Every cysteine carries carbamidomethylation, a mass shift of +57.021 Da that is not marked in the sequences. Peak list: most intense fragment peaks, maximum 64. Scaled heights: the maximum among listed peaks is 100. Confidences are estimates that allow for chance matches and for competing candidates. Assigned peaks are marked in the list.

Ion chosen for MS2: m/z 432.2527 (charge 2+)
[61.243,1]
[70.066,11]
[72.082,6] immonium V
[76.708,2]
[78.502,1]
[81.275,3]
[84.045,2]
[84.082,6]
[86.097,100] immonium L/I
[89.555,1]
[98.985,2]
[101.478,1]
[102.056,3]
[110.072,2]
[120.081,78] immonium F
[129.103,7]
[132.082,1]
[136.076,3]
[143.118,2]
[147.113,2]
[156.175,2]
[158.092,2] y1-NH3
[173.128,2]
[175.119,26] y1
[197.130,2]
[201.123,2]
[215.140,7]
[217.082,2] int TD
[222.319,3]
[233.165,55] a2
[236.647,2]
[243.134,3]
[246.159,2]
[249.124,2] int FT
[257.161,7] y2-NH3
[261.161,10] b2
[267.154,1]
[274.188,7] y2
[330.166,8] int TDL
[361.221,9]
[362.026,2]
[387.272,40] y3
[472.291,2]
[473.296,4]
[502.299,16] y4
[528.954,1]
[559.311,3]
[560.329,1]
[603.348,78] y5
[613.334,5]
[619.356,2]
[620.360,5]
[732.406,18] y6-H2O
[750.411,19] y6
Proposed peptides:
1) LFTDLVR - 99%
Modified residues: none
Formula: C40H66N10O11
Calculated mass: 862.4913 Da
Precursor mass error: -0.5 ppm
Matched intensity: 81%
Backbone bonds with an ion: 6 of 6

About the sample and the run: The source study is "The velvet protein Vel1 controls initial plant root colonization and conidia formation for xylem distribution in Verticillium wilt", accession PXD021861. The origin of the sample is Verticillium dahliae JR2. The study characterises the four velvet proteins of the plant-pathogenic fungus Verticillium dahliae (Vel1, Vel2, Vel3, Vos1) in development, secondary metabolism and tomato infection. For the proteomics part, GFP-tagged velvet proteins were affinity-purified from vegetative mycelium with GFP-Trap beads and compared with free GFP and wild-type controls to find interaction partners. Mycelium grown 72 h in potato dextrose medium; lysate GFP-Trap pull-down, glycine elution, chloroform-methanol precipitation, RapiGest, trypsin digestion, StageTip cleanup; nanoLC on PepMap C18 50 cm column, Q Exactive HF, HCD, label-free quantification. Experimental condition: strain: JR2; material: mycelium; medium: potato dextrose medium; time: 72 h growth; extract: GFP-Trap affinity pull-down. Digestion protease: trypsin. Acquisition was done on Q Exactive HF. These are deconvoluted peaks, so an ion of higher charge, the precursor included, can appear at its 1+ m/z.